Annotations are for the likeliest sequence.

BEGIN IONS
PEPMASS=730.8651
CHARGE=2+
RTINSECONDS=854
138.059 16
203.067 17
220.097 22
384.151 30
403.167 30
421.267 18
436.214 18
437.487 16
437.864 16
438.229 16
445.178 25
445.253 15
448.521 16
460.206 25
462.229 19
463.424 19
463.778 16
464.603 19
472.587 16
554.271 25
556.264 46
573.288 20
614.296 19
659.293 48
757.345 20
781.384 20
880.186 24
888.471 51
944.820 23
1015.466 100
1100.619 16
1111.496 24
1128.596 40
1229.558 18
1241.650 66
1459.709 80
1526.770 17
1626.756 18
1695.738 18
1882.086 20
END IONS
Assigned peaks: {"y(2)-17": 203.067, "y(2)": 220.097, "b(5)-17": 556.264, "b(5)": 573.288, "b(7)": 757.345, "y(9)": 888.471, "b(10)": 1015.466, "b(11)-17": 1111.496, "b(11)": 1128.596, "b(12)": 1241.650}
Assignment: KNNLCPSGSNIISN
Confidence: good
Modified residues: none
Chemical formula: C59H101N19O22S
Calculated mass: 1459.7089 Da
Precursor mass error: +4.6 ppm
Intensity explained: 38%
Bond coverage: 5 of 13
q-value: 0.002
Order taken from the database: K1-C5, P6-S7, G8-N10, S13-N14

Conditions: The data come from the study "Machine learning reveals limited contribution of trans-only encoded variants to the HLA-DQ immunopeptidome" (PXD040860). In terms of species, the sample is from Homo sapiens. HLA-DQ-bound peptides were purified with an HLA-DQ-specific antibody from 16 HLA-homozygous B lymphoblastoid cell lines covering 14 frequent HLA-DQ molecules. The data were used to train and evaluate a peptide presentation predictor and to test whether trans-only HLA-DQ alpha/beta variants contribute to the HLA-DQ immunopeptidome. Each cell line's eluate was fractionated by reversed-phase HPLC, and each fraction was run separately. Sample details: run type: fraction series; strain: IHW09093; material: HLA-homozygous B lymphoblastoid cells; medium: RPMI with 15% fetal bovine serum and sodium pyruvate; extract: HLA-DQ-bound peptides (SPVL3 antibody affinity eluate); fraction: RP-HPLC fraction 18. Keep in mind that nobody digested this sample with a protease before measuring it. Mass spectrometer: TripleTOF 5600.